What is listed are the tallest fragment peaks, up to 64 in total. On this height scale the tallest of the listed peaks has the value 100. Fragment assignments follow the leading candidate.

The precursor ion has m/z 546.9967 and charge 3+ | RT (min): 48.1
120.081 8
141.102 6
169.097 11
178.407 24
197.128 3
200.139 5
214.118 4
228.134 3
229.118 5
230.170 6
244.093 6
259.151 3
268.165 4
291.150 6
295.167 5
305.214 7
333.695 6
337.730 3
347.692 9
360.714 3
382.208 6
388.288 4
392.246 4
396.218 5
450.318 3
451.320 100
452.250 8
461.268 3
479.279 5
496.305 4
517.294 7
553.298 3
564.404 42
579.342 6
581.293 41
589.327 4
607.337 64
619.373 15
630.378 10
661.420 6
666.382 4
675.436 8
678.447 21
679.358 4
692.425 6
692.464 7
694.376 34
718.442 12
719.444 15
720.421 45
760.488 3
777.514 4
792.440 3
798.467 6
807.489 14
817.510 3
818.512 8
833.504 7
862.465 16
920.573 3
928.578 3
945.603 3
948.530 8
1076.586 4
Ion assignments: 451.320 [y(1)], 564.404 [y(2)], 678.447 [y(3)], 777.514 [y(4)], 945.603 [y(6)], 452.250 [b(1)], 581.293 [b(2)], 694.376 [b(3)], 862.465 [b(5)], 661.420 [y(3)-NH3], 760.488 [y(4)-NH3], 928.578 [y(6)-NH3], 517.294 [b(2)-CH4SO], 630.378 [b(3)-CH4SO], 798.467 [b(5)-CH4SO], 553.298 [a(2)], 666.382 [a(3)], 141.102 [internal-PA-CO], 169.097 [internal-PA], 200.139 [internal-NL-CO], 214.118 [internal-VN], 228.134 [internal-NL], 268.165 [internal-PAV], 382.208 [internal-PAVN], 305.214 [whole tag]
Best candidate: (+304.21)-M(+15.99)ELPAVNLK(+304.21) (near certain)
PTMs: a TMTpro tag on the N-terminus, oxidation on M1 and a TMTpro tag on K9
Chemical formula: C61[13C]14H129N13[15N]4O20S
Calculated monoisotopic mass: 1637.9672 Da
Mass error: +0.7 ppm
Explained intensity: 50%
Bond coverage: 7 of 8
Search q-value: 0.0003
From protein: Type-1 angiotensin II receptor-associated protein (AGTRAP, Q6RW13)
Position in protein: 1-9
Organism: Homo sapiens
Order not shown by the fragments: P4-A5

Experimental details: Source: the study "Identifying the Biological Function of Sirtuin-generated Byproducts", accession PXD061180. This one is from Homo sapiens. Recorded for this sample: strain: HCT116; material: cell lysate; extract: soluble fraction after 48-58 °C heat gradient; multiplexed treatments: water control, O-acetyl-ADP-ribose, ADP-ribose, nicotinamide, NAD, AMP (1 mM each). Digestion enzyme: trypsin. Fragmentation: HCD; instrument: Orbitrap Fusion Lumos.